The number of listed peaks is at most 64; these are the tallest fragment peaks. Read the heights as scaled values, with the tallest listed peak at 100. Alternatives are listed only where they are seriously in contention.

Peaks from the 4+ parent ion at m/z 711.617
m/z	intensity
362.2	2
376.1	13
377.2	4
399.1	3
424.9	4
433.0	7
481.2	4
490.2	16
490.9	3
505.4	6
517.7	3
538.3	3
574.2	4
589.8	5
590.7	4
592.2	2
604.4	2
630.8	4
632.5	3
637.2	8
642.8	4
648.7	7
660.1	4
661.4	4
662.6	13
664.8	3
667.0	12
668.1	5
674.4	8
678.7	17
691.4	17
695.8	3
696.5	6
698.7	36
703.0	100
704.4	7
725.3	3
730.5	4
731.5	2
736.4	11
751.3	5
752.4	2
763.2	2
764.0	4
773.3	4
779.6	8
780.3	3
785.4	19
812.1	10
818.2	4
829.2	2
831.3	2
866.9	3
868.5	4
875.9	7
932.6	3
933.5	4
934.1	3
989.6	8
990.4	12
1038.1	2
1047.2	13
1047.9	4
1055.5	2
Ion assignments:
376.1: y1
490.2: y2
637.2: y3
751.3: y4
812.1: b10++
990.4: b13++
1047.2: b14++
667.0: y9-H2O++
698.7: b9-H3PO4++
377.2: y1 isotope
752.4: y4 isotope
Proposed peptide: (+229.16)-EPAT(+79.97)LK(+229.16)DSLEQDLNNM(+15.99)NK(+229.16) (confidence 0.55); else (+229.16)-EPATLK(+229.16)DS(+79.97)LEQDLNNM(+15.99)NK(+229.16) (confidence 0.45)
The site of the modification is ambiguous.
Protein's organism: Homo sapiens
Precursor neutral mass: 2842.439 Da

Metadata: Sample origin: Homo sapiens. Note that the instrument was Orbitrap Fusion. Fragment m/z values are accurate only to about 0.5.